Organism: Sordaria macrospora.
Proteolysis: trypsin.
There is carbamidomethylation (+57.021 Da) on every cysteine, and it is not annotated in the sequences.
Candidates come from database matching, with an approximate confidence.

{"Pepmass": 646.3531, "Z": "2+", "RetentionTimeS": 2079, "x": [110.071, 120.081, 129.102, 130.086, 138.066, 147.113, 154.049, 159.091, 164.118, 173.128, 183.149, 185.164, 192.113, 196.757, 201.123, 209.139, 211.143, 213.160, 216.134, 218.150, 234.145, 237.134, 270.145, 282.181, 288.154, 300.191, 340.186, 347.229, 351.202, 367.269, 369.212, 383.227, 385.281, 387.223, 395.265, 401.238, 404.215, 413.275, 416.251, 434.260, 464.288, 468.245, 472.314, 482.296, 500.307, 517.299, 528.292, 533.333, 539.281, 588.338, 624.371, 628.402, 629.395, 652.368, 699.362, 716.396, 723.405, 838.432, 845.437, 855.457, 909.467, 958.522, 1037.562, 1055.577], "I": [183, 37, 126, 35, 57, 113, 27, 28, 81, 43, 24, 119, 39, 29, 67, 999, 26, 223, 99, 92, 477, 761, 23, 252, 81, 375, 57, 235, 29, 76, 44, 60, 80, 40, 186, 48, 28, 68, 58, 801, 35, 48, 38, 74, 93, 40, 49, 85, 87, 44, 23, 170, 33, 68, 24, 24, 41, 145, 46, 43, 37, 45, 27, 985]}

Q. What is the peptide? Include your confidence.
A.
#1 HVPLEQALADAK (confidence 99%)

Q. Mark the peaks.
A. Imm-H at 110.07; y1-H2O+ at 129.10; y1-NH3+ at 130.09; y1+ at 147.11; internal PL-CO at 183.15; y2-NH3+ at 201.12; a2+ at 209.14; internal PL at 211.14; y2+ at 218.15; b2+ at 237.13; internal PLE at 340.19; y4+ at 404.22; internal PLEQ at 468.25; y5+ at 517.30; y10++ at 528.29; internal PLEQA at 539.28; y6+ at 588.34; internal PLEQAL at 652.37; y7-NH3+ at 699.36; y7+ at 716.40; y8+ at 845.44; y9+ at 958.52; y10-H2O+ at 1037.56; y10+ at 1055.58

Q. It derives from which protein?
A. Heat shock protein Hsp88 (SMACR_01721, A0A8S8ZYJ1), residues 316 to 327.